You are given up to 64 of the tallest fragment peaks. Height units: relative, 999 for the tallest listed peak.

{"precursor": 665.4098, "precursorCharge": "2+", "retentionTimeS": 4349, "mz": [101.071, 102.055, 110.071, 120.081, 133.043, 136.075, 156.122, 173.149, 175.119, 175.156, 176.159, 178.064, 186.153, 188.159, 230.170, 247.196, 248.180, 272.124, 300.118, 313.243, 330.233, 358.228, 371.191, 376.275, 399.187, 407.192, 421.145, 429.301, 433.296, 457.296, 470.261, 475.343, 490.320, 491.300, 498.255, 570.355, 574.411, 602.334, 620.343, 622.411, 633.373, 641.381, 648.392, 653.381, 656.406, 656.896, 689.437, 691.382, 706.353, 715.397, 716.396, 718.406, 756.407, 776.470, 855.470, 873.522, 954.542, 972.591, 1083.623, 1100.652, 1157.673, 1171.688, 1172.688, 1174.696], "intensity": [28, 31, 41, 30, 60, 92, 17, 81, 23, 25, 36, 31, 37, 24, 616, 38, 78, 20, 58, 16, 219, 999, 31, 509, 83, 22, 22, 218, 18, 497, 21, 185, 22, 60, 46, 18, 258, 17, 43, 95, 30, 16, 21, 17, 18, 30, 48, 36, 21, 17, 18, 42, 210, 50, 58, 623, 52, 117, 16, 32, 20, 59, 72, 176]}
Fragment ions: 101.071 imm. Q; 230.170 intact tag; 300.118 int(PSD); 330.233 a1+; 358.228 b1+; 376.275 y1+; 399.187 int(VPSD); 429.301 a2+; 457.296 b2+; 475.343 y2+; 498.255 int(PSDVV); 574.411 y3+; 641.381 b4+; 656.406 prec-H2O++; 656.896 prec-NH3++; 689.437 y4+; 756.407 b5+; 776.470 y5+; 855.470 b6+; 873.522 y6+; 954.542 b7+; 972.591 y7+
Suggested sequence: [TMT6plex]-QVPSDVVK[TMT6plex]
Confidence in the match: confident
Runners-up: n/a
Calculated mass: 1328.8069 Da | Error: -1.4 ppm | Protein: Lysyl oxidase homolog 2 (Loxl2, P58022) | Position in protein: 51-58

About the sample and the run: Sample species: Mus musculus. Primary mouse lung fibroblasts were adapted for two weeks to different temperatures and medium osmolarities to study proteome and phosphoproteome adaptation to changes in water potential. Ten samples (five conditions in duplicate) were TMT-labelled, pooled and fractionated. Experimental condition: material: primary lung fibroblasts; tmt channels: control, hypoosmotic, hyperosmotic, low temperature, high temperature (duplicates) mixed in one run. Proteins were cut into peptides with trypsin. Acquired on Q Exactive with HCD.